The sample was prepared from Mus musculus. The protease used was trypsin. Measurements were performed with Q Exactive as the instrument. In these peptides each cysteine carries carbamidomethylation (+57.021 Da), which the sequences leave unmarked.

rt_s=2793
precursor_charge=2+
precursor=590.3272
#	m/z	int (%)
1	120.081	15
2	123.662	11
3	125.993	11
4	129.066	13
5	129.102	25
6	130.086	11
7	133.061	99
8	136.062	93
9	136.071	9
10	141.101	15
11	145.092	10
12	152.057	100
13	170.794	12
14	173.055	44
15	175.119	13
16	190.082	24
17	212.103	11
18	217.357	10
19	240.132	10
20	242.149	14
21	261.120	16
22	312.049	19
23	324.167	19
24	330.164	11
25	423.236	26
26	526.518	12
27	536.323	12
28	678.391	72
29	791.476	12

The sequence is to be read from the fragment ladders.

The precursor ion (m/z 590.3272, charge 2+) has a neutral mass of 1178.640 Da.

y-ion ladder, read starting at the C-terminus, from H2O plus a proton (19.018):
y1 133.061: +114.043 = N
y2 190.082: +57.021 = G
y3 261.120: +71.038 = A
Remainder from the last y ion to MH+: 918.53 = a gap (residues unknown)

b ladder from the N-terminus, baseline proton = 1.007:
b? 324.167: +323.160 = a gap (residues unknown)
b? 423.236: +99.069 = V
b? 536.323: +113.087 = L/I
b? 678.391: +142.068 = a mass that would fit A + A
b? 791.476: +113.085 = L/I

From b 791.476, y 261.120 and the neutral mass: 128.06 = Q

From these steps alone: [323.160]VL[142.068]LQAGN. Leu and Ile weigh the same, so both are written L.

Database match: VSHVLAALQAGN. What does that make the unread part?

VSH weighs 323.159, for the gap of 323.160.
AA weighs 142.074, for the gap of 142.068.
Total: 1178.641 Da calculated, 1178.640 Da from the precursor.

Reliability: very high
Labelled peaks: 133.061 = y1, 678.391 = b7, 173.055 = y2-NH3, 423.236 = b4, 190.082 = y2, 324.167 = b3, 261.120 = y3, 242.149 = internal LQ, 129.066 = internal AG, 791.476 = b8, 536.323 = b5